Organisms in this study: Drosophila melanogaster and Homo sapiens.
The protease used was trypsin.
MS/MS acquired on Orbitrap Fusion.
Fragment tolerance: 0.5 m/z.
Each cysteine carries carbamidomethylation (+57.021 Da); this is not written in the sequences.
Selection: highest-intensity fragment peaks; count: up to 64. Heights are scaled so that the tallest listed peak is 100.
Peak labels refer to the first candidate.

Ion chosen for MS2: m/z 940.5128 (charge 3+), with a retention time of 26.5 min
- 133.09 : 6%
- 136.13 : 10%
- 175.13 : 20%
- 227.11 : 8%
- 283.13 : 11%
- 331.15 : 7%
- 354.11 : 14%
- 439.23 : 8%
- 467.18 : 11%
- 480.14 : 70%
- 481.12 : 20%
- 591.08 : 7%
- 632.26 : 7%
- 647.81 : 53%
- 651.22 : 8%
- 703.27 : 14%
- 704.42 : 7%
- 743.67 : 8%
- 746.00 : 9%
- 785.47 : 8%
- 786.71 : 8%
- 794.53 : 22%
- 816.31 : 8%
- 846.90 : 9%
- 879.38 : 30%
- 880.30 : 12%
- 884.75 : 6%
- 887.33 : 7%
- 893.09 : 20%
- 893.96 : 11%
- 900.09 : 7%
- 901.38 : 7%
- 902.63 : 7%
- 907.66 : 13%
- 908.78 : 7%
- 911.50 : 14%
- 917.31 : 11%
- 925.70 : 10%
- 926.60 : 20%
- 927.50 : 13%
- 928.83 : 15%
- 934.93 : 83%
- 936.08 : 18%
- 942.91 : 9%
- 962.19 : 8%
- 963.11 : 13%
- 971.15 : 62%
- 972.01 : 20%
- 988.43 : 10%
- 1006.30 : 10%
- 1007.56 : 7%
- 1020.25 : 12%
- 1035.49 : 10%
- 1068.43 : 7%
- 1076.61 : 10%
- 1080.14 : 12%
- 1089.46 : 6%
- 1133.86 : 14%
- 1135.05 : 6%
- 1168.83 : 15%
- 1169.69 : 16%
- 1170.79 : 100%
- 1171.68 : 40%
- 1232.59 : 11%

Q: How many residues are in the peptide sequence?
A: 26 residues.

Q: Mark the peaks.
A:
* 175.13 = y1
* 283.13 = b3
* 331.15 = y3-H2O
* 354.11 = b4
* 439.23 = a5
* 467.18 = b5
* 480.14 = y4
* 481.12 = y4 M+1
* 647.81 = y17^3
* 651.22 = b7
* 785.47 = b15-H2O^2 or y21^3
* 794.53 = b15^2
* 879.38 = b9
* 880.30 = b9 M+1
* 893.09 = y16^2
* 907.66 = b17^2
* 942.91 = b18^2
* 962.19 = y17-H2O^2
* 971.15 = y17^2
* 988.43 = y9-H2O
* 1006.30 = y9
* 1035.49 = b10
* 1170.79 = b22^2
* 1232.59 = y11

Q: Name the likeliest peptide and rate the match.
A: APNAIALLDRPVVTRPEAQVIDMSSR
P(correct): 0.99